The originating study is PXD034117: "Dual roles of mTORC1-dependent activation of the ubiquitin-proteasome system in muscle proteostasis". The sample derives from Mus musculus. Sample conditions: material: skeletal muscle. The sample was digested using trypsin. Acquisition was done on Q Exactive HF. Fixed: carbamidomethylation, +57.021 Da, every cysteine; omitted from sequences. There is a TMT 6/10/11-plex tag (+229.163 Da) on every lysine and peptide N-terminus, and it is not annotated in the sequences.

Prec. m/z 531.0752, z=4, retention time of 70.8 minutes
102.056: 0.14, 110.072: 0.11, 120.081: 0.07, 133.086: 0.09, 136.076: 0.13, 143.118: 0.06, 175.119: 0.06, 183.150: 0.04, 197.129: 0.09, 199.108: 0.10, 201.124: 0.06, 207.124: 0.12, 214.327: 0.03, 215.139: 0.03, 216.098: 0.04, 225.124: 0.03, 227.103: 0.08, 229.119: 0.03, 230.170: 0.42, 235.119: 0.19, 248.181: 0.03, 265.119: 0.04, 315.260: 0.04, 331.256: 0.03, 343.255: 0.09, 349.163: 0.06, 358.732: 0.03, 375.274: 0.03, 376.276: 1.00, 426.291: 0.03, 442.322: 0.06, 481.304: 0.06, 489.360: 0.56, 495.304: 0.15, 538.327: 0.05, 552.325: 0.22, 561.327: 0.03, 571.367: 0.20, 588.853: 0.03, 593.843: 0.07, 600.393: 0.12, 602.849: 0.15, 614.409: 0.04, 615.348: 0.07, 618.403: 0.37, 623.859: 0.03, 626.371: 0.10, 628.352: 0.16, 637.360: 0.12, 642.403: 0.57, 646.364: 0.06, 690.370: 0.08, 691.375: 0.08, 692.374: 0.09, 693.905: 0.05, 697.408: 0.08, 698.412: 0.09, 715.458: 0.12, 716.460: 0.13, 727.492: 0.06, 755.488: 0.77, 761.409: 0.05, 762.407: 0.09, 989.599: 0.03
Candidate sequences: {"LVEALPHNTSLVELK": 0.99}
PTMs: only the fixed ones
Molecular formula: C91[13C]8H167N21[15N]2O27
Calculated mass: 2120.2611 Da
Precursor error: +5.0 ppm
Backbone bonds with an ion: 12 of 14
Species: Mus musculus
Neutral mass: 2120.272 Da
Residues whose order the peaks leave open: P6-H7, L11-V12
Peaks accounted for:
ion	m/z
immonium E	102.056
immonium H	110.072
SL internal	201.124
PH-CO internal	207.124
NT internal	216.098
VE internal	229.119
tag ion	230.170
PH internal	235.119
a1	315.260
b1	343.255
PHN internal	349.163
y1	376.276
b2	442.322
y2	489.360
b7++	495.304
b8++	552.325
b3	571.367
b9-H2O++	593.843
y3-H2O	600.393
b9++	602.849
a4	614.409
y3	618.403
y9-H2O++	626.371
b10-H2O++	637.360
b4	642.403
b10++	646.364
b11-H2O++	693.905
a5	727.492
b5	755.488
b7	989.599